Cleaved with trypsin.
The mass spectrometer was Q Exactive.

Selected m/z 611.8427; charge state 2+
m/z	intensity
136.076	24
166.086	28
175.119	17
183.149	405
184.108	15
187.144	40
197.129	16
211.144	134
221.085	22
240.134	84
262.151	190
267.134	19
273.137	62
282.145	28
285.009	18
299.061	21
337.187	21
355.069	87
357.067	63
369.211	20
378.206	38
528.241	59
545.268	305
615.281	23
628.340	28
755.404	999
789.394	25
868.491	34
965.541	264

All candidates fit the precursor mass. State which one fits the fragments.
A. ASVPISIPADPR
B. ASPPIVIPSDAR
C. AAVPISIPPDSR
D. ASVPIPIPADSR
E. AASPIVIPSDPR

D - ASVPIPIPADSR. Counting the matched b and y ions gives 5 for A, 2 for B, 2 for C, 7 for D and 1 for E.

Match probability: 99%
Fragment ions: y1 at 175.119, y2 at 262.151, y5 at 545.268, y7 at 755.404, y7++ at 378.206, y8 at 868.491, y9 at 965.541, y5-NH3 at 528.241, b3-H2O at 240.134, b4-H2O at 337.187, PI-CO internal at 183.149, VP internal at 197.129, PI internal at 211.144